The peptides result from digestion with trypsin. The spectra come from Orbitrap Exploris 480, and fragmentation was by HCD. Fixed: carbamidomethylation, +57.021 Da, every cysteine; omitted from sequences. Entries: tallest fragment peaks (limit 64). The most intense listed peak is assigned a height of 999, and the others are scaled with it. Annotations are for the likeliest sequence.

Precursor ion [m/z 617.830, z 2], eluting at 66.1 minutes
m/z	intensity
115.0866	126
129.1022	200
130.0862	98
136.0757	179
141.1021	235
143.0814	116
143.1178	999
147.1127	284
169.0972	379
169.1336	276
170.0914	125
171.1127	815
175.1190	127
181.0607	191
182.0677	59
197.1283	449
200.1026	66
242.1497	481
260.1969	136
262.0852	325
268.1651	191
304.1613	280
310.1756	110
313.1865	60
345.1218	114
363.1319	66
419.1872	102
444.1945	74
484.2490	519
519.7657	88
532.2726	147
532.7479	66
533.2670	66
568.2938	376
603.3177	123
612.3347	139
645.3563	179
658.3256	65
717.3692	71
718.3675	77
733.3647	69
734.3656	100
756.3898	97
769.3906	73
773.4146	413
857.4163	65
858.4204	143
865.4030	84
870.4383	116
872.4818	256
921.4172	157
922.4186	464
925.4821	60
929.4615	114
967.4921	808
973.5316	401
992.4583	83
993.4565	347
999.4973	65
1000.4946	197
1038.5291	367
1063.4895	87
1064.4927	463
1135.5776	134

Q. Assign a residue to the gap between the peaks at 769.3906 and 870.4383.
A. The spacing comes out at 101.0477. That corresponds to threonine (T), residue mass 101.0477.

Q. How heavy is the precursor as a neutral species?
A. 1233.645 Da, calculated as (m/z − 1.00728) × 2.

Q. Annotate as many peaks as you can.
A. 147.1127 = y1 +K; 310.1756 = y2 +Y; 769.3906 = y6; 870.4383 = y7 +T; 967.4921 = y8 +P; 484.2490 = y8++; 1038.5291 = y9 +A; 519.7657 = y9++; 1135.5776 = y10 +P; 568.2938 = y10++; 197.1283 = b2 +VP; 268.1651 = b3 +A; 925.4821 = b9; 129.1022 = y1-H2O; 130.0862 = y1-NH3; 169.1336 = a2; 658.3256 = int PTCSVL; 136.0757 = immonium Y

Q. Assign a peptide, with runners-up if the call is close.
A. VPAPTCSVLYK, high, 99%
Further peaks fit a co-eluting peptide: AVAAGM[Oxidation]NPMDLK (2+), giving 171.1127 = b2; 242.1497 = b3; 260.1969 = y2; 313.1865 = b4; 603.3177 = y5; 921.4172 = y8; 992.4583 = y9; 1063.4895 = y10